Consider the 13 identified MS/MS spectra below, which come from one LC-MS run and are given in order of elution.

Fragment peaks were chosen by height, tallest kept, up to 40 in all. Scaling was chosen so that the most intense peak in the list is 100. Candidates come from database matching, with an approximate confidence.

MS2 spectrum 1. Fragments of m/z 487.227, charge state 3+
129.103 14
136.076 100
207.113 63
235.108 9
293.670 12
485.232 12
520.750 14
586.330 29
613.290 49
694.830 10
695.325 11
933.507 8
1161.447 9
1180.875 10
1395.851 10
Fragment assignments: immonium Y at 136.076; a2 at 207.113; b2 at 235.108; y5++ at 293.670; y8++ at 485.232; y9++ at 520.750; y5 at 586.330; y11++ at 613.290; y12++ at 694.830
Ranking:
1) AYGQAHMDPAKDR (0.90)
Matched intensity: 83%
Protein match: tRNA (guanine-N(1)-)-methyltransferase (trmD, A1B8V5)

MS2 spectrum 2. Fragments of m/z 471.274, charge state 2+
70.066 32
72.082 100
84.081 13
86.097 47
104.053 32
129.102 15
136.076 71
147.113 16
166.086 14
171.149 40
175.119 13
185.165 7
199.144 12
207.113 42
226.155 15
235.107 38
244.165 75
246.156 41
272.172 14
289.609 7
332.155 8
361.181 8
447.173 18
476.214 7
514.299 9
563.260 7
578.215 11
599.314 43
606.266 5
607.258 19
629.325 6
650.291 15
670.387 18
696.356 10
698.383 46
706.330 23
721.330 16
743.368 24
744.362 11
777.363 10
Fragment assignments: immonium P at 70.066; immonium V at 72.082; immonium K-NH3 at 84.081; immonium L/I at 86.097; y1-H2O at 129.102; y1 at 147.113; y2-H2O at 226.155; y2 at 244.165; b5 at 599.314; a6 at 670.387; b6 at 698.383
Ranking:
1) RAEIEVPK (0.90)
Matched intensity: 44%
Protein match: Leucine--tRNA ligase (leuS, A1B5Q5)

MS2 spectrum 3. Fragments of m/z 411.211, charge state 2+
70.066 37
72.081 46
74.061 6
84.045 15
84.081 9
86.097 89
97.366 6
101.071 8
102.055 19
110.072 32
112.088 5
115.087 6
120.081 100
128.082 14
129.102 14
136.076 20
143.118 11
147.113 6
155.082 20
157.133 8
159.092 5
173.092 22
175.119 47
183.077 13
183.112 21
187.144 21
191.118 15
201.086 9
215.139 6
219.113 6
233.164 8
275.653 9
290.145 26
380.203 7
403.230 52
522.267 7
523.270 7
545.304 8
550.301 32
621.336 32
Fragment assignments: immonium E-H2O at 84.045; immonium L/I at 86.097; a1 at 102.055; immonium R-NH3 at 112.088; immonium F at 120.081; a2 at 173.092; y1 at 175.119; b2-H2O at 183.077; AF-CO internal at 191.118; b2 at 201.086; AF internal at 219.113; y4++ at 275.653; y2 at 290.145; y3 at 403.230; y4 at 550.301; y5 at 621.336
Ranking:
1) EAAFIDR (0.99)
Matched intensity: 60%
Protein match: Dihydroorotase (pyrC, A1BAI7)

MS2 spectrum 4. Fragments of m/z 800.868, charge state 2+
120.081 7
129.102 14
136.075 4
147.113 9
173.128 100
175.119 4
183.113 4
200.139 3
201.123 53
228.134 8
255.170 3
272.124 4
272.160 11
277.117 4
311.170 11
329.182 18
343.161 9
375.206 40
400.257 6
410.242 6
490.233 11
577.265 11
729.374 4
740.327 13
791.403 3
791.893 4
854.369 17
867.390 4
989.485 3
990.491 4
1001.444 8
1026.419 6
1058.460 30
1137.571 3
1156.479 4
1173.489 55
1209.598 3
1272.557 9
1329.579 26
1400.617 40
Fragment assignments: immonium F at 120.081; y1-H2O at 129.102; immonium Y at 136.075; y1 at 147.113; a2 at 173.128; b2-H2O at 183.113; b2 at 201.123; VAG internal at 228.134; GVD internal at 272.124; b3 at 272.160; b4-H2O at 311.170; b4 at 329.182; AGVD internal at 343.161; y3 at 375.206; b5-H2O at 410.242; y4 at 490.233; y5 at 577.265; y6 at 740.327; y7 at 854.369; y8 at 1001.444; y9 at 1058.460; y10 at 1173.489; y11 at 1272.557; y12 at 1329.579; y13 at 1400.617
Ranking:
1) TVAGVDGFNYSDPMK (0.99)
Matched intensity: 90%
Protein match: Cytochrome c-552 (cycM, P54820)

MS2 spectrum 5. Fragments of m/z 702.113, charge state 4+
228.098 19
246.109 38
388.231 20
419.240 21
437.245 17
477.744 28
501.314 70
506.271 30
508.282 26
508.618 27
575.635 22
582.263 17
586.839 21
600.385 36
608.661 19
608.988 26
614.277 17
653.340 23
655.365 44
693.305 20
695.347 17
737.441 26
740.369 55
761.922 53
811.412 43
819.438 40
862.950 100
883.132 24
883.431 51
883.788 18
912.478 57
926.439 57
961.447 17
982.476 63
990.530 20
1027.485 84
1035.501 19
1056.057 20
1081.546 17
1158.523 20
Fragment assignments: y4 at 388.231; y12+++ at 437.245; y5 at 501.314; y15+++ at 508.282; y15+++ isotope at 508.618; y17+++ at 575.635; b7 at 582.263; y11++ at 586.839; y6 at 600.385; y18+++ at 608.661; y12++ at 655.365; b8 at 695.347; y7 at 737.441; y15++ at 761.922; y16++ at 819.438; y17++ at 862.950; y27+++ at 883.132; y18++ at 912.478; b11 at 982.476; y20++ at 990.530; y21++ at 1056.057; b12 at 1081.546
Ranking:
1) ASGGTAHLMGVVSDGGVHGHIQHVIAAAR (0.99)
Matched intensity: 56%
Protein match: 2,3-bisphosphoglycerate-independent phosphoglycerate mutase (gpmI, A1B4Z9)

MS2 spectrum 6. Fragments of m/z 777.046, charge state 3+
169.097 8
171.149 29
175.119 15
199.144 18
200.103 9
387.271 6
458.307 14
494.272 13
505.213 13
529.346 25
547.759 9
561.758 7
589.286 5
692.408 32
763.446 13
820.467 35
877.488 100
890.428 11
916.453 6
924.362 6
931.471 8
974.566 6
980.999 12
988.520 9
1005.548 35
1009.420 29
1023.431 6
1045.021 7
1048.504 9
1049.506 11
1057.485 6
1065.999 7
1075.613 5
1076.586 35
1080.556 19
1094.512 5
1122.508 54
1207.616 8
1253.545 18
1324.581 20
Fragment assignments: a2 at 171.149; y1 at 175.119; b2 at 199.144; AQ internal at 200.103; y3 at 387.271; y4 at 458.307; b9++ at 505.213; y5 at 529.346; b10++ at 561.758; y6 at 692.408; y7 at 763.446; y8 at 820.467; y9 at 877.488; y10-NH3 at 988.520; y10 at 1005.548; b9 at 1009.420; y20-NH3++ at 1057.485; y20++ at 1065.999; y11 at 1076.586; a10 at 1094.512; b10 at 1122.508; y12 at 1207.616; b11 at 1253.545; b12 at 1324.581
Ranking:
1) VVEEGDHDQLMAQGGAYAALVR (0.99)
Matched intensity: 79%
Protein match: ABC transporter related protein (Pden_0730, A1AZZ8)

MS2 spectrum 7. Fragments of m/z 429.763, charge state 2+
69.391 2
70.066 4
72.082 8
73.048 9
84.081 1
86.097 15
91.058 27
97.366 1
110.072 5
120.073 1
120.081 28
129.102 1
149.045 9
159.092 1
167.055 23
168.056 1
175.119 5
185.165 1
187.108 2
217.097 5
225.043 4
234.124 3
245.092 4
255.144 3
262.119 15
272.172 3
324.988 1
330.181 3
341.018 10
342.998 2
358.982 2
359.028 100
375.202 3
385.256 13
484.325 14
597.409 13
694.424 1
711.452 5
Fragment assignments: immonium P at 70.066; immonium V at 72.082; immonium L/I at 86.097; immonium F at 120.081; y1 at 175.119; a2 at 234.124; b2-NH3 at 245.092; y2-NH3 at 255.144; b2 at 262.119; y2 at 272.172; b3 at 375.202; y3 at 385.256; y4 at 484.325; y5 at 597.409; y6-NH3 at 694.424; y6 at 711.452
Ranking:
1) FNLVLPR (0.99)
Matched intensity: 39%
Protein match: Mau operon transcriptional activator (mauR, P52685)

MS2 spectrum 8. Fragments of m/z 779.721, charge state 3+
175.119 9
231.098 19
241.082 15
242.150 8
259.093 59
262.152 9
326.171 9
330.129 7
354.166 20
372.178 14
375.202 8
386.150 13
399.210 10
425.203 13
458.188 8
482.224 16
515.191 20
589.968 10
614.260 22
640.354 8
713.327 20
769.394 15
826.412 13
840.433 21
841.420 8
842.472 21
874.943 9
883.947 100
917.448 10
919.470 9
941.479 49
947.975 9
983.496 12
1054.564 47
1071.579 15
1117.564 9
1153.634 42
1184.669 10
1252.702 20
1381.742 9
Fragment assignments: y1 at 175.119; a2 at 231.098; b2-H2O at 241.082; QL internal at 242.150; b2 at 259.093; y2 at 262.152; b3-H2O at 354.166; b3 at 372.178; PGCQ internal at 386.150; y3 at 399.210; b4-H2O at 425.203; b5-H2O at 482.224; PGCQE internal at 515.191; PGCQEV internal at 614.260; y5 at 640.354; y6 at 769.394; y15-H2O++ at 826.412; y7 at 840.433; y16-H2O++ at 874.943; y16++ at 883.947; y17++ at 919.470; y8 at 941.479; y18++ at 947.975; y19++ at 983.496; y9 at 1054.564; y10 at 1153.634; y11 at 1252.702; y12 at 1381.742
Ranking:
1) EEIAGAPGCQEVVITAEQLHSR (0.90)
Protein match: Sulfotransferase domain-containing protein (Pden_5028, A1BC44)

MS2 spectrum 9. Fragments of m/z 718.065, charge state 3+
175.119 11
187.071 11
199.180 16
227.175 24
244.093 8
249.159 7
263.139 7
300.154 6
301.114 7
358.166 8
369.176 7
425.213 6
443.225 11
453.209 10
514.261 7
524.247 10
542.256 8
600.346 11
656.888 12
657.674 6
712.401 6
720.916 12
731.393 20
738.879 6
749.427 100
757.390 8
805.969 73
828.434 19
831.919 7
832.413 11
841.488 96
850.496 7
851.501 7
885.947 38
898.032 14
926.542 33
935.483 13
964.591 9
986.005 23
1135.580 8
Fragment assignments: y1 at 175.119; GE internal at 187.071; GGE internal at 244.093; EGL internal at 300.154; b4 at 301.114; b6-H2O at 453.209; a7 at 514.261; b7-H2O at 524.247; b7 at 542.256; y12++ at 600.346; y13++ at 656.888; y14++ at 720.916; y15++ at 749.427; y16++ at 805.969; y17++ at 841.488; y18++ at 898.032; y19++ at 926.542
Ranking:
1) GGGEGLALGQLAAASGLTRPTVR (0.90)
Matched intensity: 61%
Protein match: Transcriptional regulator, IclR family (Pden_4818, A1BBI5)

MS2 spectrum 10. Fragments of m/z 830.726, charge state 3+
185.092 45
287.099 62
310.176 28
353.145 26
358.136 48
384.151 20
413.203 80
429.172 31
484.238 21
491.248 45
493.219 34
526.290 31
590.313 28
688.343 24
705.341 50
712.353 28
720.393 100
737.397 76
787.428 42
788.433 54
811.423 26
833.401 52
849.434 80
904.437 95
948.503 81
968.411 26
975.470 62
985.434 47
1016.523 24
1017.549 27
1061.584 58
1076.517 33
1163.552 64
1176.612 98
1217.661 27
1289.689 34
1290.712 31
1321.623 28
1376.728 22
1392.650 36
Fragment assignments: b3 at 287.099; b4 at 358.136; b5 at 429.172; y5 at 491.248; y6 at 590.313; y7 at 705.341; y8 at 833.401; y9 at 904.437; b11-NH3 at 968.411; y10 at 975.470; b11 at 985.434; y11 at 1076.517; y12 at 1163.552; y14 at 1321.623; y15 at 1392.650
Ranking:
1) DGNAAGSLNNALASASTAAQDVSDAAK (0.99)
Matched intensity: 39%
Protein match: Mammalian cell entry related domain protein (Pden_2692, A1B5I5)

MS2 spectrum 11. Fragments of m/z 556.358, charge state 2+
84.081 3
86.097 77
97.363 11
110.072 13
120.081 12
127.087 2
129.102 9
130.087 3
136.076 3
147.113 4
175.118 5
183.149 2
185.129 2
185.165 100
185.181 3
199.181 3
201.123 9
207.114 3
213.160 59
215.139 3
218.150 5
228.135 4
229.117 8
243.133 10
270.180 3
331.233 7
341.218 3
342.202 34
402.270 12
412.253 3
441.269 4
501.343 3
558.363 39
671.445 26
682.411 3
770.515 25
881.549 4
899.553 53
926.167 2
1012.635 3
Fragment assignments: immonium K-NH3 at 84.081; immonium L/I at 86.097; y1-H2O at 129.102; y1-NH3 at 130.087; y1 at 147.113; AL internal at 185.129; a2 at 185.165; y2-NH3 at 201.123; b2 at 213.160; LE-CO internal at 215.139; y2 at 218.150; GVA internal at 228.135; EV internal at 229.117; LE internal at 243.133; VLG internal at 270.180; y3 at 331.233; LGVA internal at 341.218; b3 at 342.202; y4 at 402.270; b4 at 441.269; y5 at 501.343; y6 at 558.363; y7 at 671.445; y8 at 770.515; y9-H2O at 881.549; y9 at 899.553; y10 at 1012.635
Ranking:
1) VLEVLGVALAK (0.99)
Matched intensity: 89%
Protein match: 1-deoxy-D-xylulose-5-phosphate synthase (dxs, A1AZ20)

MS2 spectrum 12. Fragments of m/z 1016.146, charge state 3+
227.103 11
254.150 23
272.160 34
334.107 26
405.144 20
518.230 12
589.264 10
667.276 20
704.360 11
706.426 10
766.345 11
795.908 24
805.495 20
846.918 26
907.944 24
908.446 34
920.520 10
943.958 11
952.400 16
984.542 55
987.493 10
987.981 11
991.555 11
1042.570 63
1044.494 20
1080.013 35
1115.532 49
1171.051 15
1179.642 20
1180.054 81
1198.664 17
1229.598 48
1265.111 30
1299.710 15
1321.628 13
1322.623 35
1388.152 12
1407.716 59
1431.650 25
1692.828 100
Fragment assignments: b3-H2O at 254.150; b3 at 272.160; SMD internal at 334.107; SMDA internal at 405.144; b5 at 518.230; b6 at 589.264; y13++ at 704.360; y6 at 706.426; y7 at 805.495; y16++ at 846.918; y8 at 920.520; y18++ at 943.958; y9 at 991.555; y20++ at 1044.494; y21++ at 1080.013; y22++ at 1115.532; y23-H2O++ at 1171.051; y23++ at 1180.054; y24++ at 1229.598; y25++ at 1265.111; y26++ at 1322.623; y27++ at 1388.152; y13 at 1407.716; y28++ at 1431.650; y16 at 1692.828
Ranking:
1) ALSMDAVEAANSGHPGMPMGMADVATVLFR (0.99)
Matched intensity: 68%
Protein match: Transketolase (Pden_1275, A1B1I6)

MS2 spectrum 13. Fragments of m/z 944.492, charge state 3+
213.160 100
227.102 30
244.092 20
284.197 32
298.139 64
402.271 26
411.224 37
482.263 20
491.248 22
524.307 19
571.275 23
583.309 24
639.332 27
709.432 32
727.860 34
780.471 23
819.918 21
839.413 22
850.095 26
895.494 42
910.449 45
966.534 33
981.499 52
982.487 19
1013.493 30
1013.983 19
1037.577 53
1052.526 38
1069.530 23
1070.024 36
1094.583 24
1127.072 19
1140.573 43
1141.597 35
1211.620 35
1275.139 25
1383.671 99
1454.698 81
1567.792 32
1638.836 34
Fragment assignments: b2 at 213.160; PE internal at 227.102; AGD internal at 244.092; b3 at 284.197; APE internal at 298.139; y4 at 402.271; PEAL internal at 411.224; PEALL internal at 524.307; PEALLD internal at 639.332; y7 at 709.432; y16++ at 727.860; y8 at 780.471; y18++ at 819.918; y27+++ at 850.095; y9 at 895.494; y10 at 966.534; y11 at 1037.577; y23++ at 1069.530; y23++ isotope at 1070.024; y12 at 1140.573; y13 at 1211.620; y15 at 1383.671; y16 at 1454.698; y17 at 1567.792; y18 at 1638.836
Ranking:
1) LVAPEALLDEAAALAGDACAADAGHIAAIK (0.90)
Protein match: Short chain enoyl-CoA hydratase / Enoyl-CoA hydratase (Pden_2685, A1B5H8)

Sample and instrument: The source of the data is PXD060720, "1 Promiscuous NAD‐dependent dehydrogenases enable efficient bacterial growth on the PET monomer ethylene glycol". The biological material was derived from Paracoccus denitrificans SD1. Digested with trypsin. Spectra were acquired by HCD fragmentation; the instrument was Orbitrap Exploris 480.